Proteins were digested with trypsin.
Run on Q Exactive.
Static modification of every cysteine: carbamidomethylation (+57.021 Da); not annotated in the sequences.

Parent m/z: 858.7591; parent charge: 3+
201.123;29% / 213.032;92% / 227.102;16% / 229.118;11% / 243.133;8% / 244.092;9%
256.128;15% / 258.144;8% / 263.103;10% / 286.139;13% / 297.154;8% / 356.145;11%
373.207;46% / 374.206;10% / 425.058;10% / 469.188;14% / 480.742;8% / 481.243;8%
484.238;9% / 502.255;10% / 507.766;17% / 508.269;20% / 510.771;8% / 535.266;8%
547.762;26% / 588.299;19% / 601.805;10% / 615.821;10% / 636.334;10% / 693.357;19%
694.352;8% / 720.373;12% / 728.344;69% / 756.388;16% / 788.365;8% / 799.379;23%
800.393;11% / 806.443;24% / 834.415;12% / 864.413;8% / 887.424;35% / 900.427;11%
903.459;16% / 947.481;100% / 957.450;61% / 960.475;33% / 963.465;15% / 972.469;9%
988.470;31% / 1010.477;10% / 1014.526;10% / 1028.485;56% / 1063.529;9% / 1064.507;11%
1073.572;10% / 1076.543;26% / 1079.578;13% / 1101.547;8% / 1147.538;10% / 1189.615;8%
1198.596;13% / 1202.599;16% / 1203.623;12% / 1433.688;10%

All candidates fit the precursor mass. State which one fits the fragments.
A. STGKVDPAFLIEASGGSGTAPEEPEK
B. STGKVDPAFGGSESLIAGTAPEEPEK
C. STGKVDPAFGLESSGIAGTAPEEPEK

Option: C; peptide: STGKVDPAFGLESSGIAGTAPEEPEK. The counts of b and y ions that match are 11 for A, 15 for B and 18 for C.

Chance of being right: 99%
What each peak is:
- 728.34: y6
- 957.45: y9
- 1028.49: y10
- 373.21: y3
- 960.48: b10
- 799.38: y7
- 588.30: b6
- 227.10: int(PE)
- 756.39: b8
- 903.46: b9
- 1202.60: b12
- 1198.60: y12
- 286.14: b6-NH3(2+)
- 900.43: y8
- 800.39: b17-H2O(2+)
- 356.15: int(PEE)
- 601.81: b12(2+)
- 374.21: b4
- 1073.57: b11
- 502.26: y4
- 1433.69: b15
- 1010.48: y10-H2O
- 484.24: y4-H2O
- 481.24: b10(2+) iso1
- 243.13: int(LE)
- 480.74: b10(2+)
- 258.14: y2-H2O